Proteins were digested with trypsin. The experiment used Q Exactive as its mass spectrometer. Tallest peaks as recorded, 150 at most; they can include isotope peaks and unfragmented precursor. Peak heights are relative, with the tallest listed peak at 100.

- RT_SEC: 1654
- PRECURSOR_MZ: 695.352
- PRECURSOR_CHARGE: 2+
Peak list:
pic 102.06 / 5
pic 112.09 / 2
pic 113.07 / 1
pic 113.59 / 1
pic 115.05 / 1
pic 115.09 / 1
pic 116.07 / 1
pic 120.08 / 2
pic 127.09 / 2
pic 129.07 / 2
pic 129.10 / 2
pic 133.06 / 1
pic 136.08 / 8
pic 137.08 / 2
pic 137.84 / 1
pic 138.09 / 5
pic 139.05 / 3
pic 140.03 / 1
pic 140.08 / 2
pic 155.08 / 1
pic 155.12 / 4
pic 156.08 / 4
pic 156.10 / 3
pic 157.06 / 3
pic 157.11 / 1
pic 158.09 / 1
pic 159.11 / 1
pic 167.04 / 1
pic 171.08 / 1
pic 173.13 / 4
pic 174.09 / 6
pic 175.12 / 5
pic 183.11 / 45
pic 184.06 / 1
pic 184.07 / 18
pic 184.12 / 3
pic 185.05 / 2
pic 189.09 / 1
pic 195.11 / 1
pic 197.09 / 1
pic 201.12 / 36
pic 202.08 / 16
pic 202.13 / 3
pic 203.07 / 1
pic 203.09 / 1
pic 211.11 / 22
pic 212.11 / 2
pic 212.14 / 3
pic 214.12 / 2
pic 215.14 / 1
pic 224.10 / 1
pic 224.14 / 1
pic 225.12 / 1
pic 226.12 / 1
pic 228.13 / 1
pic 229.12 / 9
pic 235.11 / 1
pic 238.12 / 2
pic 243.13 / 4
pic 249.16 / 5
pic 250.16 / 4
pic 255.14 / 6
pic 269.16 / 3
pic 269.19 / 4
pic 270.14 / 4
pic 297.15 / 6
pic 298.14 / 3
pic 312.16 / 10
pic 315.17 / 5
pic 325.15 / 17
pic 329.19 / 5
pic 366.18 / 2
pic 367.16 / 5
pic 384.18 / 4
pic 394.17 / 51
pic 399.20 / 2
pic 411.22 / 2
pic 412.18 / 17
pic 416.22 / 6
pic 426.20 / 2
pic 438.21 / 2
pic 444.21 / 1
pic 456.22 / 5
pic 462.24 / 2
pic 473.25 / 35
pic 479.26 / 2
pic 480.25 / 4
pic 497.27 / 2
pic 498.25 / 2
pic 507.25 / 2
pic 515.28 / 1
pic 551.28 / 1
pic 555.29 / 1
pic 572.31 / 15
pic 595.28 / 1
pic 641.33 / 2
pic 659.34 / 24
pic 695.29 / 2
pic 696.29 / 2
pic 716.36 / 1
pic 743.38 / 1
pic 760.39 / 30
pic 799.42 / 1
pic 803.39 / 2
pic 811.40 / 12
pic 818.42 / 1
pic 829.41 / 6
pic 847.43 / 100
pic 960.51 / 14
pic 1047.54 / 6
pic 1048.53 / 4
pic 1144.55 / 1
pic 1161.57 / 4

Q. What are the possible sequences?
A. EVNSLSTSVGSGPR
Confidence: 0.99

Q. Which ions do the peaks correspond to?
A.
102.06 a1
112.09 immonium R-NH3
127.09 internal-GP-CO
155.08 internal-GP
157.11 y1-H2O
158.09 y1-NH3
171.08 internal-ST-H2O
174.09 internal-NS-CO
175.12 y1
184.07 internal-NS-H2O
189.09 internal-ST
201.12 a2
202.08 internal-NS
202.13 a2 isotope
203.09 internal-NS isotope
211.11 b2-H2O
212.11 b2-H2O isotope
214.12 internal-VN
229.12 b2
255.14 y2-NH3
312.16 y3-NH3
315.17 a3
325.15 b3-H2O
329.19 y3
399.20 y4-NH3
412.18 b4-H2O
416.22 y4
456.22 y5-NH3
473.25 y5
572.31 y6
641.33 y7-H2O
659.34 y7
760.39 y8
829.41 y9-H2O
847.43 y9
960.51 y10
1047.54 y11
1144.55 y12-NH3

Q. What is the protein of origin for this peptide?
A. Lactonase, 7-bladed beta-propeller family protein (BG04_2595, A0A0B6AJR8), residues 187 to 200.

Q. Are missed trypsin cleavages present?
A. The peptide contains none.

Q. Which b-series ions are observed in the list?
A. b2.